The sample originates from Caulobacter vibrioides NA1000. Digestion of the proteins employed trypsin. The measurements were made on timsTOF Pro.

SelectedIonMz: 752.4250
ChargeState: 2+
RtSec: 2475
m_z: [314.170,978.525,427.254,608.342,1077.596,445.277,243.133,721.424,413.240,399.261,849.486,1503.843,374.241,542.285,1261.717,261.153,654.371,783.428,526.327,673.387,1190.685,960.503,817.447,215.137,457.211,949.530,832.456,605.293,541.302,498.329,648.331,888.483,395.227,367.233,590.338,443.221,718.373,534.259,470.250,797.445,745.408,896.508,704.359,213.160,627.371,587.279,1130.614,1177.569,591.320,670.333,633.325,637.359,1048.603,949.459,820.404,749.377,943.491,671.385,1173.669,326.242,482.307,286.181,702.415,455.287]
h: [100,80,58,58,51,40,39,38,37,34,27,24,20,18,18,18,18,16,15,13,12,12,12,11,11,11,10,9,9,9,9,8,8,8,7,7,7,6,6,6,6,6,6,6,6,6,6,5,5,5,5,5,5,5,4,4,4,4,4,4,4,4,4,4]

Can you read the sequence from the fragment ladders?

Neutral precursor mass: 1502.835 Da, from m/z 752.4250 at charge 2+.

The y ions, taken from the C-terminus, build up from water plus a proton (19.018):
y2 261.153: +242.135 = a gap (could be E + L/I, or K + N, in either order)
y3 374.241: +113.088 = L/I
y4 445.277: +71.036 = A
y5 608.342: +163.065 = Y
y6 721.424: +113.082 = L/I
y7 849.486: +128.062 = Q
y8 978.525: +129.039 = E
y9 1077.596: +99.071 = V
y10 1190.685: +113.089 = L/I
y11 1261.717: +71.032 = A
From the final y ion to the full peptide (MH+): 242.13 = a gap (could be E + L/I, or K + N, in either order)

From a start of one proton (1.007), the b ions read from the N-terminal end:
b2 243.133: +242.126 = a gap (could be E + L/I, or K + N, in either order)
b3 314.170: +71.037 = A
b4 427.254: +113.084 = L/I
b5 526.327: +99.073 = V
b7 783.428: +257.101 = a gap (could be A + W, or C(+57.02) + P, or E + Q, in either order)
b8 896.508: +113.080 = L/I
b10 1130.614: +234.106 = a gap (could be A + Y, or F + S, or H + P, in either order)
Step from the last b ion to MH+ less water: 355.22 = residues left unassigned

So far the sequence reads <242.126>ALVEQLYAL<242.135>, with masses in place of the unread parts. Leu and Ile weigh the same, so both are written L.

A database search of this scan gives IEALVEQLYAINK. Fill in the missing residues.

242.126 Da is IE, whose residues add up to 242.127.
242.135 Da is NK, whose residues add up to 242.138.
The peptide's calculated mass is 1502.834 Da.

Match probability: 99%
Explained peaks:
mz,ion
314.170,b3
978.525,y8
427.254,b4
608.342,y5
1077.596,y9
445.277,y4
243.133,b2
721.424,y6
413.240,internal EALV
399.261,a4
849.486,y7
1503.843,precursor
374.241,y3
1261.717,y11
261.153,y2
783.428,b7
526.327,b5
1190.685,y10
960.503,y8-H2O
215.137,a2
832.456,y7-NH3
498.329,a5
534.259,internal EQLY
896.508,b8
1130.614,b10
591.320,y5-NH3
637.359,b6-H2O
1173.669,y10-NH3
286.181,a3
Further peaks fit a co-eluting peptide: VLILDEATSALDSR (2+, m/z 751.91): b2 213.160, b3 326.242, y6 648.331, y7 749.377, y9 949.459, y11 1177.569